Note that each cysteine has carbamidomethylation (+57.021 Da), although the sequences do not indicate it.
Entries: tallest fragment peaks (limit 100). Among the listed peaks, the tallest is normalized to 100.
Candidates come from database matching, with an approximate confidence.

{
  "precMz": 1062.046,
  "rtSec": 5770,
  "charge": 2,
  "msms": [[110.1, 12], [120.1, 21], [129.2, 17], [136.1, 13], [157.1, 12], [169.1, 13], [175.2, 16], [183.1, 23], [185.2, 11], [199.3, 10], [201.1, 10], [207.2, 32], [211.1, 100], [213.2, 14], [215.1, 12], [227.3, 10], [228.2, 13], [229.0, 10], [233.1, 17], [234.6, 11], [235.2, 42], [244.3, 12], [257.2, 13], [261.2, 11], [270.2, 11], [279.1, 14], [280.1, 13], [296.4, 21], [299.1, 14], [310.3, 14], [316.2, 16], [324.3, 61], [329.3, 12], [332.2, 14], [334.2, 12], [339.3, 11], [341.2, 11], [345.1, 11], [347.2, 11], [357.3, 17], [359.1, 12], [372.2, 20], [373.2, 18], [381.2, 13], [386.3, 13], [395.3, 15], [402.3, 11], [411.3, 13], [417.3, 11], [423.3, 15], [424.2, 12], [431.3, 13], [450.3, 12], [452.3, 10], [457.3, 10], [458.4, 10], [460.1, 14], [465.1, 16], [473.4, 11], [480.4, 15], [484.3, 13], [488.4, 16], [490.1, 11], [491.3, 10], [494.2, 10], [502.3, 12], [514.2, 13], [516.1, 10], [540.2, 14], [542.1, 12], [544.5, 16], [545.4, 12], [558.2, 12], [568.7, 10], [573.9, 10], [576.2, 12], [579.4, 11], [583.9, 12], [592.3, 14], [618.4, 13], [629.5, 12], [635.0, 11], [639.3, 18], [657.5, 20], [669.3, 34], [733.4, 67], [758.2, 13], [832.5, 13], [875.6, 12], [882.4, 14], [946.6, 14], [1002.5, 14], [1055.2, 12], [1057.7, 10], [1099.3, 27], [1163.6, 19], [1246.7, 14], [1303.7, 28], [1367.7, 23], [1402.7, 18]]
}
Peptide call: SFVPLIVGFGCNVPSVM[+15.9949]GAR (0.99)
Mods: oxidation on M17 | Chemical formula: C95H151N25O26S2 | Monoisotopic mass: 2122.0704 Da
Peak assignments: imm F = 120.1, y1 = 175.2, a2 = 207.2, y2-H2O = 228.2, b2 = 235.2, b3-H2O = 316.2, b3 = 334.2, b4 = 431.3, y4 = 450.3, b5 = 544.5, a6 = 629.5, b6 = 657.5, y7 = 733.4, y8 = 832.5, y9 = 946.6, y11 = 1163.6, y13 = 1367.7

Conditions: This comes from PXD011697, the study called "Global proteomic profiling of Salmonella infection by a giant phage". Sample origin: Salmonella phage SPN3US. Recorded for this sample: material: cells; medium: M9CA medium with glucose. Protein cleavage by trypsin. Mass spectrometer used: Orbitrap Fusion Lumos. Fragment m/z values are accurate only to about 0.5.